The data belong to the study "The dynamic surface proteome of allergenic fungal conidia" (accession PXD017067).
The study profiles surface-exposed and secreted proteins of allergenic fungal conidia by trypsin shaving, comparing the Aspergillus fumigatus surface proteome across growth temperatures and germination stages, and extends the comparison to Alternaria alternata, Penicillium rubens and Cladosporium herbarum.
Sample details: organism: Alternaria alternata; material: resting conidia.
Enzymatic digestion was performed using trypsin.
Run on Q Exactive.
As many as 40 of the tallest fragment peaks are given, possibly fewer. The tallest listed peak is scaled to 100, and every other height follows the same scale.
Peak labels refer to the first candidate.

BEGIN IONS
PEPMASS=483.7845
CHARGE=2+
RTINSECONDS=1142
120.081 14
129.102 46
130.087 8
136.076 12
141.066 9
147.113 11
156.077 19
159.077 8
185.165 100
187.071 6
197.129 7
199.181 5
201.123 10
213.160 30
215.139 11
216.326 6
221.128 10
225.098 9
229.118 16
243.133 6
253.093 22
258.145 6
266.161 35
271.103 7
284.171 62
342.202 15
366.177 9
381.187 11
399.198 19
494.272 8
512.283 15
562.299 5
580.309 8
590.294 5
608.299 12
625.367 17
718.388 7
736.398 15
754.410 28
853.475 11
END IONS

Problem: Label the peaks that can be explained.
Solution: 129.102 -> y1-H2O, 130.087 -> y1-NH3, 147.113 -> y1, 185.165 -> a2, 201.123 -> int VE-CO, 213.160 -> b2, 215.139 -> int EI-CO, 225.098 -> int DH-CO, 229.118 -> int VE, 243.133 -> int EI, 253.093 -> int DH, 266.161 -> y2-H2O, 284.171 -> y2, 342.202 -> b3, 366.177 -> int IDH, 381.187 -> y3-H2O, 399.198 -> y3, 494.272 -> y4-H2O, 512.283 -> y4, 625.367 -> y5, 736.398 -> y6-H2O, 754.410 -> y6, 853.475 -> y7

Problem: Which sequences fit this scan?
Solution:
1. IVEIIDHK: 0.99

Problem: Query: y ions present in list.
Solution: y1, y2, y3, y4, y5, y6 and y7.